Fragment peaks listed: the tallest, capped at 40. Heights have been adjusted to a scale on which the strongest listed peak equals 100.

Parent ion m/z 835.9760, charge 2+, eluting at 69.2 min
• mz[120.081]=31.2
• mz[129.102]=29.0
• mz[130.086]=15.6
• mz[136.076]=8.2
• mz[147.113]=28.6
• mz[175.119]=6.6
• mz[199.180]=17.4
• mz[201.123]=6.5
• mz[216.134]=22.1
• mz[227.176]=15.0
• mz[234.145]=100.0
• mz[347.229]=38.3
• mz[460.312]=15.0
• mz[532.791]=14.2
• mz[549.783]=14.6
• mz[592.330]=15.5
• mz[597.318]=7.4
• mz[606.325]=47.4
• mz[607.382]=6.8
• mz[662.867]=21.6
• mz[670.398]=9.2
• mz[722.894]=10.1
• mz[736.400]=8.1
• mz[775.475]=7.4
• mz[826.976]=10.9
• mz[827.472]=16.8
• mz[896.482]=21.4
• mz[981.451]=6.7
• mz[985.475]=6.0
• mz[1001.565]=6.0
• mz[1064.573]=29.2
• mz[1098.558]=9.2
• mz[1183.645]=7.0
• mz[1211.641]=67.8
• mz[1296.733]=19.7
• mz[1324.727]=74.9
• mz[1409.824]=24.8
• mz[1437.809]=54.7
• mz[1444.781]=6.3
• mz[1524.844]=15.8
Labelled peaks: 234.145 -> y2; 1324.727 -> b12; 1211.641 -> b11; 1437.809 -> b13; 606.325 -> b11(2+); 347.229 -> y3; 120.081 -> imm(F); 1064.573 -> b10; 129.102 -> y1-18; 147.113 -> y1; 1409.824 -> a13; 216.134 -> y2-18; 662.867 -> b12(2+); 896.482 -> b8; 1296.733 -> a12; 199.180 -> a2; 827.472 -> p-17(2+); 1524.844 -> b14; 130.086 -> y1-17; 460.312 -> y4; 227.176 -> b2; 532.791 -> b10(2+); 826.976 -> p-18(2+); 722.894 -> y13(2+); 775.475 -> y7; 597.318 -> b11-18(2+); 1183.645 -> a11; 607.382 -> y5; 201.123 -> internal IS; 1444.781 -> y13; 1001.565 -> y9
Proposed peptide: LLTGERPEPAFLISK (prob. 0.99)
Mods: none; Elemental formula: C77H127N19O22; Monoisotopic mass: 1669.9403 Da; Share of listed intensity explained: 90%; Bonds covered: 8 of 14; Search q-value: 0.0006; Order not shown by the fragments: T3-R6, P7-E8, P9-A10

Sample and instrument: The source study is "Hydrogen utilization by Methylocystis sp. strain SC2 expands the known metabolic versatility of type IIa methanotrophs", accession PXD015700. Material from Methylocystis hydrogenophila was analysed. Digest: trypsin. Instrument of acquisition: Q Exactive.